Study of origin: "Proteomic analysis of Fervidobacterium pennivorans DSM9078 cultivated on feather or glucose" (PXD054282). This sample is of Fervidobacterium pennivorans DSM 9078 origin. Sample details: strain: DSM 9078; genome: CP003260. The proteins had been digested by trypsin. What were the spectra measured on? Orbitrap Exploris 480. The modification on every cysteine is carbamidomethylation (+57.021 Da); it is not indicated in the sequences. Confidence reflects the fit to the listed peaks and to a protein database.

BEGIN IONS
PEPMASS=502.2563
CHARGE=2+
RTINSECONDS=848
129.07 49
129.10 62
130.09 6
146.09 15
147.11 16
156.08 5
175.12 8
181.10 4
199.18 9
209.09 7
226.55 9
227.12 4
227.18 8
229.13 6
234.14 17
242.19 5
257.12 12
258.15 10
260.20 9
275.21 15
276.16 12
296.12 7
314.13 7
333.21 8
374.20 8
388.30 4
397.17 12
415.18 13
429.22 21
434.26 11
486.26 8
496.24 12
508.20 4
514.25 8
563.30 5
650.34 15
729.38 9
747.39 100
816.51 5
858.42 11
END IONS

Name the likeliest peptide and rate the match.
GAQPSETVSK
Match probability: 0.99

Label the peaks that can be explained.
y1+ (147.11), y2+ (234.14), y3+ (333.21), y4+ (434.26), y5+ (563.30), y6+ (650.34), y7+ (747.39), y7++ (374.20), b2+ (129.07), b3+ (257.12), y1-H2O+ (129.10), y1-NH3+ (130.09), y7-H2O+ (729.38), y8-NH3+ (858.42), y8-H2O++ (429.22), a3+ (229.13), internal-PSE-H2O (296.12), internal-PSE (314.13), internal-PSET (415.18), internal-PSETV (514.25)

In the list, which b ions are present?
b2 and b3.

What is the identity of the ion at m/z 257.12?
The ion observed at m/z 257.12 is b3+. It represents the first 3 residues (GAQ), charge 1+.